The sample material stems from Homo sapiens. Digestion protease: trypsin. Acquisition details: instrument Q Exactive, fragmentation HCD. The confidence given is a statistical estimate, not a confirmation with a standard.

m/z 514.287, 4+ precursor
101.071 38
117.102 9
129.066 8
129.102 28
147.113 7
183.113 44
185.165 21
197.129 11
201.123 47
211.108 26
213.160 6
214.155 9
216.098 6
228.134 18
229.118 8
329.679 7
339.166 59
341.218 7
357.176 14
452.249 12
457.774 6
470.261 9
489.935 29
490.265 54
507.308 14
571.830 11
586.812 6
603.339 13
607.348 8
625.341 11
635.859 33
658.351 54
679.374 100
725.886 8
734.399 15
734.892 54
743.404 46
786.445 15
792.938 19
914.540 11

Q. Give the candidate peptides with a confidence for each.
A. EVQLVQSGAEVKKPGESLR [99%]

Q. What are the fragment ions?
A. 679.374 [y13++] | 339.166 [b3-H2O] | 734.892 [y14-NH3++] | 658.351 [y6] | 201.123 [a2] | 743.404 [y14++] | 101.071 [imm Q] | 635.859 [y12++] | 211.108 [b2-H2O] | 185.165 [int. LV-CO] | 792.938 [y15++] | 228.134 [int. VQ] | 786.445 [y7] | 734.399 [y14-H2O++] | 507.308 [y9++] | 357.176 [b3] | 452.249 [b4-H2O] | 571.830 [y10++] | 914.540 [y8] | 470.261 [b4] | 229.118 [b2] | 607.348 [y11++] | 129.066 [int. GA] | 341.218 [int. VQL] | 329.679 [y6++] | 216.098 [int. QS] | 457.774 [y8++] | 213.160 [int. LV]